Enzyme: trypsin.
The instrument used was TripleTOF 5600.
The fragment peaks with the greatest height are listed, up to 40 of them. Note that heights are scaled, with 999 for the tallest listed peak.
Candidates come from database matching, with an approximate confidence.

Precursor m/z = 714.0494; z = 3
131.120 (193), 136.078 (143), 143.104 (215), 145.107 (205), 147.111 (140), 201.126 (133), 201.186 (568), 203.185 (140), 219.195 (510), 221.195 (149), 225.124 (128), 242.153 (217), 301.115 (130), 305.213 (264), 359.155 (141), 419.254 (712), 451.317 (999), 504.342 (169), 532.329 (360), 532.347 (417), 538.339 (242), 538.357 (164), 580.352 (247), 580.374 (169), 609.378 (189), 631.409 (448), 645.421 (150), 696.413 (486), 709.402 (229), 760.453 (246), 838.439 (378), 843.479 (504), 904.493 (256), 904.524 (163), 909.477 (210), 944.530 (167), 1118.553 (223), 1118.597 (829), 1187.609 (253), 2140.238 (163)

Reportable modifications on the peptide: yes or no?
Modified: yes (an iTRAQ 8-plex tag on the N-terminus and an iTRAQ 8-plex tag on K14).

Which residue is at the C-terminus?
Lysine (K).

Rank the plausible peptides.
(+304.21)-NIVESGVDLAEEEK(+304.21)
Confidence in the match: high

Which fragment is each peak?
y1 451.317, y2 580.352, y3 709.402, y4 838.439, y5 909.477, b1 419.254, b2 532.347, b3 631.409, b4 760.453, b6 904.493, b8 1118.597, a2 504.342, int. SGVD 359.155, intact tag 305.213

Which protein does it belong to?
Elongation factor Ts, mitochondrial (EFTS, A0A444YZQ9), residues 578 to 591.

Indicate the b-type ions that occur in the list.
b1, b2, b3, b4, b6 and b8.

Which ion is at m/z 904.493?
The m/z 904.493 peak is b6, meaning the first 6 residues (NIVESG), charge 1+.